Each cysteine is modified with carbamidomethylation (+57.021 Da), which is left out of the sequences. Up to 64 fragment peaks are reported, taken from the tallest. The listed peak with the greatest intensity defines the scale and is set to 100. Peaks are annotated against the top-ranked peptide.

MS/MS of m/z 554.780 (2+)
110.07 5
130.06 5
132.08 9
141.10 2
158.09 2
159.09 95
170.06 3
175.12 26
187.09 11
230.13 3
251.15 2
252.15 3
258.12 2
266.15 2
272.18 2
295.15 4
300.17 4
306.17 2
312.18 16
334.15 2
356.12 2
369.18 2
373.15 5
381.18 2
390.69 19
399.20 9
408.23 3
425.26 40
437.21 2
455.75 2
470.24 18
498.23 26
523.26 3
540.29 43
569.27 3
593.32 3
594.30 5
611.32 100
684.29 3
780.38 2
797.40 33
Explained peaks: 175.12 = y1, 312.18 = y2, 425.26 = y3, 540.29 = y4, 611.32 = y5, 306.17 = y5++, 797.40 = y6, 399.20 = y6++, 455.75 = y7++, 498.23 = b4, 569.27 = b5, 684.29 = b6, 158.09 = y1-NH3, 295.15 = y2-NH3, 408.23 = y3-NH3, 523.26 = y4-NH3, 593.32 = y5-H2O, 594.30 = y5-NH3, 780.38 = y6-NH3, 390.69 = y6-NH3++, 470.24 = a4, 230.13 = internal WA-CO, 251.15 = internal IH, 258.12 = internal WA, 272.18 = internal LW-CO, 300.17 = internal LW, 373.15 = internal WAD, 437.21 = internal ADIH, 110.07 = immonium H, 159.09 = immonium W
Peptide: [-17.0265]-QSLWADIHR 99%
Modified residues: cyclisation to pyroglutamate on the N-terminus
Share of listed intensity explained: 92%
Cleavages seen: 7 of 8
Order not shown by the fragments: Q1-S2

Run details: Biological source: Homo sapiens. Acquired with HCD fragmentation.